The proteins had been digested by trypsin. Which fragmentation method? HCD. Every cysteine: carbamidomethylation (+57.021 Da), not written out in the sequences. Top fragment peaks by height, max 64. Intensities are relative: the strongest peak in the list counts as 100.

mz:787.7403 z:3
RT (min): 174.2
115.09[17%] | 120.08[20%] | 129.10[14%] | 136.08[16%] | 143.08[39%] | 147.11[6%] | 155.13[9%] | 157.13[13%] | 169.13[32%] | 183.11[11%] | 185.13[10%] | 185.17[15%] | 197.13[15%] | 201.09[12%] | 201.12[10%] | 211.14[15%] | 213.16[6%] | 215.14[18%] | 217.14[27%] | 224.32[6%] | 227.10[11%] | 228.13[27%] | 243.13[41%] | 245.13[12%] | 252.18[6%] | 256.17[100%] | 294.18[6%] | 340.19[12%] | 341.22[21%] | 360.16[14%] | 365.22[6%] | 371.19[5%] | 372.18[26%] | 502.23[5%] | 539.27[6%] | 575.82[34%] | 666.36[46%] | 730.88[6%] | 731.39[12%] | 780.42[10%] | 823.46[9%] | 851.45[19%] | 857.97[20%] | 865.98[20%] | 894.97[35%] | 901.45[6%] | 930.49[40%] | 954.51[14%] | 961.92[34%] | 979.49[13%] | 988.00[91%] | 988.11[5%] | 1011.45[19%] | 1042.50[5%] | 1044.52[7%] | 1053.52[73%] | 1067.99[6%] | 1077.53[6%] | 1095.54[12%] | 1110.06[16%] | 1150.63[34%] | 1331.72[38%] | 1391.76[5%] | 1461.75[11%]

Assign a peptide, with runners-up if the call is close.
#1 AALMDASQLEPGEKAELLEAFK - very strong

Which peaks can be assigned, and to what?
a2 115.09; immonium F 120.08; y1-H2O 129.10; b2 143.08; y1 147.11; AL-CO internal 157.13; y3++ 183.11; AL internal 185.13; AE internal 201.09; LE-CO internal 215.14; LM-CO internal 217.14; EP internal 227.10; LE internal 243.13; LM internal 245.13; b3 256.17; y2 294.18; LEP internal 340.19; LMD internal 360.16; y3 365.22; QLE internal 371.19; b5 502.23; y12++ 666.36; y13++ 730.88; y15++ 851.45; y16++ 894.97; b9 901.45; y17++ 930.49; y18-NH3++ 979.49; y18++ 988.00; y19-H2O++ 1044.52; y19++ 1053.52; y20++ 1110.06; y12 1331.72

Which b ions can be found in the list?
b2, b3, b5 and b9.

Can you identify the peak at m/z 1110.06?
The ion at m/z 1110.06 is y20++, corresponding to the last 20 residues (LMDASQLEPGEKAELLEAFK), charge 2+.